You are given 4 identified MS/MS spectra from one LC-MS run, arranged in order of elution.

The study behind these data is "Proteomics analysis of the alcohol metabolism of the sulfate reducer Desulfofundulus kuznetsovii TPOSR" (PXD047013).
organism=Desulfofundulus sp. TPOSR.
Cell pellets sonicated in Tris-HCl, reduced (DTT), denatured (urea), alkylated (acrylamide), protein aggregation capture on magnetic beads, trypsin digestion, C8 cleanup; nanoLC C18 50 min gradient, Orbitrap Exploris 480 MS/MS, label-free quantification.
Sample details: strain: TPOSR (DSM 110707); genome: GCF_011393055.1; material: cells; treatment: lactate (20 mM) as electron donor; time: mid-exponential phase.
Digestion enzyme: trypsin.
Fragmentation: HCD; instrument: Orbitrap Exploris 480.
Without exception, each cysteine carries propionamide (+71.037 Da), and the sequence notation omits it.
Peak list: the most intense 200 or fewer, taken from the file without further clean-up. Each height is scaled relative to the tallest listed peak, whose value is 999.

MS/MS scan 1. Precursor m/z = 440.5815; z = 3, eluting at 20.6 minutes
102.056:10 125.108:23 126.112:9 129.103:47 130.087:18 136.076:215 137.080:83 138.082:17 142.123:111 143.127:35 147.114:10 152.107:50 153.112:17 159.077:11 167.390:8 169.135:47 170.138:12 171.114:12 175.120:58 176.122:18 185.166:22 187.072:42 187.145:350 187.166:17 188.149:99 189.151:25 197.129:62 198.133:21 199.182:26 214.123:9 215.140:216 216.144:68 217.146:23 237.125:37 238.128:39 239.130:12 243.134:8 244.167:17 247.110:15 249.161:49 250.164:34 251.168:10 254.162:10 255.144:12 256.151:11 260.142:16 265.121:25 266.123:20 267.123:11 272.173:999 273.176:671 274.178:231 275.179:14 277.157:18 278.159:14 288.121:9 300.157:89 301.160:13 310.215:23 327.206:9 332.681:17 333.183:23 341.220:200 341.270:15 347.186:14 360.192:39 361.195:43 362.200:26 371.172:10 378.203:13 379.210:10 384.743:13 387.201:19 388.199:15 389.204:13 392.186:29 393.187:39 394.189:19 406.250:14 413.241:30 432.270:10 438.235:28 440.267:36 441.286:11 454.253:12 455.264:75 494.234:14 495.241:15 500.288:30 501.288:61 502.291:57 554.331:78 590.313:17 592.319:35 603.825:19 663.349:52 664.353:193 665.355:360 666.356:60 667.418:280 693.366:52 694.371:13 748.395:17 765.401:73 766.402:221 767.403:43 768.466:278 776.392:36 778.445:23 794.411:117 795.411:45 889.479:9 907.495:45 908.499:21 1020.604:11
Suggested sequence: IGELITTGEMKK [probable, 90%]
Share of listed intensity explained: 9% | Bonds covered: 9 of 11
Fragment ions: 794.411 is y7, 300.157 is b3, 693.366 is y6, 129.103 is y1-H2O, 907.495 is y8, 795.411 is y7 M+1, 776.392 is y7-H2O, 592.319 is y5, 413.241 is b4, 908.499 is y8 M+1, 603.825 is y11++, 130.087 is y1-NH3, 347.186 is y6++, 406.250 is y3, 694.371 is y6 M+1, 301.160 is b3 M+1, 454.253 is y8++, 171.114 is b2, 147.114 is y1, 102.056 is imm. E, 889.479 is y8-H2O
Probably mixed in: LTYIDPR/2 at m/z 439.24, with 175.120 is y1, 215.140 is b2, 272.173 is y2, 378.203 is b3, 387.201 is y3, 500.288 is y4, 663.349 is y5

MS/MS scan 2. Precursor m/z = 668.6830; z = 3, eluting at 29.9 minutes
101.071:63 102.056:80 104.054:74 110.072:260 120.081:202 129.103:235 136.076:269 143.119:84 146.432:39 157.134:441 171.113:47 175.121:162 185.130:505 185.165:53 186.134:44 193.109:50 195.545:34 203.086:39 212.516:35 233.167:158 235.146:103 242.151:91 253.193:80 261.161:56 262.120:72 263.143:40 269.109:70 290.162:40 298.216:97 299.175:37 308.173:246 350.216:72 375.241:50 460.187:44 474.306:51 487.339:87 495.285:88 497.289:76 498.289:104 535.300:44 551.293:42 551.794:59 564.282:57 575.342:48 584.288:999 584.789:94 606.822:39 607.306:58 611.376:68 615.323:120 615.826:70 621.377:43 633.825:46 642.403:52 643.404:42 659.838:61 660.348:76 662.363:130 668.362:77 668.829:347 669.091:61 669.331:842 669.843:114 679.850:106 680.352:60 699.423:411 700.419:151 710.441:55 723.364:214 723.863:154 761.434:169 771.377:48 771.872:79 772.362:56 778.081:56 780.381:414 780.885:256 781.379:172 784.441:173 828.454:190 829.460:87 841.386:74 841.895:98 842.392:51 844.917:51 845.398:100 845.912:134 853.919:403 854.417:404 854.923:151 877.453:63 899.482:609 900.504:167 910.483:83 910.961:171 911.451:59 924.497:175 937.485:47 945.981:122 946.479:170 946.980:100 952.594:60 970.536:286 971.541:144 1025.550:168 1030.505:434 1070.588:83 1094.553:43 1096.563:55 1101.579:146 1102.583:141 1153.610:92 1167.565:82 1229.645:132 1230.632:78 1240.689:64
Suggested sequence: LALFNSEQMAAEPDKIAR [confident, 99%]
Share of listed intensity explained: 43% | Bonds covered: 13 of 17
Fragment ions: 185.130 is b2, 157.134 is a2, 780.381 is y14++, 699.423 is y6, 854.417 is y15++ M+1, 853.919 is y15++, 970.536 is y9, 780.885 is y14++ M+1, 723.364 is y13++, 120.081 is imm. F, 828.454 is y7, 946.479 is y17++ M+1, 175.121 is y1, 233.167 is int LF-CO, 723.863 is y13++ M+1, 854.923 is y15++ M+2, 1101.579 is y10, 971.541 is y9 M+1, 1102.583 is y10 M+1, 1229.645 is y11, 945.981 is y17++, 615.323 is y11++, 679.850 is y12++, 845.398 is y15-NH3++, 946.980 is y17++ M+2, 298.216 is b3, 829.460 is y7 M+1, 487.339 is y4, 102.056 is imm. E, 771.872 is y14-NH3++, 104.054 is imm. M, 350.216 is y6++, 262.120 is int FN, 615.826 is y11++ M+1, 101.071 is imm. Q, 680.352 is y12++ M+1, 607.306 is y16+++, 261.161 is int LF, 844.917 is y15-H2O++, 771.377 is y14-H2O++, 186.134 is b2 M+1, 460.187 is int EQMA, 551.293 is y10++, 203.086 is int MA

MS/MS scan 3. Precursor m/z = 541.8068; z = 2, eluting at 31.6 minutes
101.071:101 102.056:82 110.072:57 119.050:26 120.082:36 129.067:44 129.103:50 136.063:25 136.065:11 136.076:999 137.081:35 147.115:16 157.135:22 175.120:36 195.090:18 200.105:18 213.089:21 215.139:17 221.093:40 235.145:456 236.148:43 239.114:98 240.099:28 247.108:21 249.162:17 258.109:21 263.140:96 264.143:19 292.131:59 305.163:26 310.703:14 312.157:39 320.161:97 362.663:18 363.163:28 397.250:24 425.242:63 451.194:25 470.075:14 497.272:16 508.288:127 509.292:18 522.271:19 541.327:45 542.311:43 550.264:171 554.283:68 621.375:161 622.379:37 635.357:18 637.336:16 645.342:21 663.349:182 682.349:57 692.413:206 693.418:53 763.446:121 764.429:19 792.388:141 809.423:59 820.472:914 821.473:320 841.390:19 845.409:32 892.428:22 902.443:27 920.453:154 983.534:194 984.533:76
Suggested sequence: VYGAALSVFR [confident, 99%]
Share of listed intensity explained: 70% | Bonds covered: 7 of 9
Fragment ions: 136.076 is imm. Y, 820.472 is y8, 235.145 is a2, 821.473 is y8 M+1, 692.413 is y6, 983.534 is y9, 621.375 is y5, 508.288 is y4, 763.446 is y7, 101.071 is int GA-CO, 320.161 is b3, 263.140 is b2, 984.533 is y9 M+1, 292.131 is int YGA, 693.418 is y6 M+1, 129.067 is int GA, 236.148 is a2 M+1, 221.093 is int YG, 622.379 is y5 M+1, 120.082 is imm. F, 175.120 is y1, 137.081 is imm. Y M+1, 305.163 is y2-NH3, 264.143 is b2 M+1, 200.105 is int GAA, 509.292 is y4 M+1

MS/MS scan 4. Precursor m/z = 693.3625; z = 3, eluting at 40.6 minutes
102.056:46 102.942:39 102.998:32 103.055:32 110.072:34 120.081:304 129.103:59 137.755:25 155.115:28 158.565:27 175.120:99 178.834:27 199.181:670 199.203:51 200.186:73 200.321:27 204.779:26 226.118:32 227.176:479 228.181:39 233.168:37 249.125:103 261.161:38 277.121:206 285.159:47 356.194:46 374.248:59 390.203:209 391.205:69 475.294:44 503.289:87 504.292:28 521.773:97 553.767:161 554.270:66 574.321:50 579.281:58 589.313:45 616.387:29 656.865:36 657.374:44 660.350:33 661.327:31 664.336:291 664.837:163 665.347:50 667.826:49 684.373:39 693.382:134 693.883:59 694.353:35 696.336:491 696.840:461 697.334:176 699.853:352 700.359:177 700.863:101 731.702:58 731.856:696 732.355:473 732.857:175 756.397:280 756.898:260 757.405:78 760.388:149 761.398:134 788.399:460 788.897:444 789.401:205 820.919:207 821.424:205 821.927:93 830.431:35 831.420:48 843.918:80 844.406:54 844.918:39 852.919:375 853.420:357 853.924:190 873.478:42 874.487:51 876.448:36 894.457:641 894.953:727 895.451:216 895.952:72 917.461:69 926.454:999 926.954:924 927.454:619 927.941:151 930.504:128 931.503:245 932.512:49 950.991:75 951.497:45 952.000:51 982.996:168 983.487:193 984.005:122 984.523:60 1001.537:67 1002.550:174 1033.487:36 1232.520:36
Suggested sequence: ILFELAGIDEEVAREAM(ox)R [confident, 99%]
Share of listed intensity explained: 82% | Bonds covered: 9 of 17
Fragment ions: 926.454 is y16++, 926.954 is y16++ M+1, 894.953 is y16-CH4SO++ M+1, 731.856 is y13++, 199.181 is a2, 894.457 is y16-CH4SO++, 927.454 is y16++ M+2, 696.336 is y12++, 227.176 is b2, 732.355 is y13++ M+1, 696.840 is y12++ M+1, 788.399 is y14++, 788.897 is y14++ M+1, 852.919 is y15++, 853.420 is y15++ M+1, 699.853 is y13-CH4SO++, 120.081 is imm. F, 664.336 is y12-CH4SO++, 756.397 is y14-CH4SO++, 756.898 is y14-CH4SO++ M+1, 895.451 is y16-CH4SO++ M+2, 390.203 is int LFE, 820.919 is y15-CH4SO++, 277.121 is int FE, 821.424 is y15-CH4SO++ M+1, 789.401 is y14++ M+2, 853.924 is y15++ M+2, 700.359 is y13-CH4SO++ M+1, 732.857 is y13++ M+2, 982.996 is y17++, 664.837 is y12-CH4SO++ M+1, 553.767 is y9++, 249.125 is int FE-CO, 700.863 is y13-CH4SO++ M+2, 175.120 is y1, 521.773 is y9-CH4SO++, 821.927 is y15-CH4SO++ M+2, 503.289 is b4, 843.918 is y15-H2O++, 757.405 is y14-CH4SO++ M+2, 950.991 is y17-CH4SO++, 200.186 is a2 M+1, 895.952 is y16-CH4SO++ M+3, 391.205 is int LFE M+1, 554.270 is y9++ M+1, 374.248 is b3, 844.406 is y15-NH3++, 952.000 is y17-CH4SO++ M+2, 667.826 is y11++, 831.420 is y7-NH3, 102.056 is imm. E, 951.497 is y17-CH4SO++ M+1, 475.294 is a4, 228.181 is b2 M+1, 261.161 is int LF, 233.168 is int LF-CO, 830.431 is y7-H2O, 504.292 is b4 M+1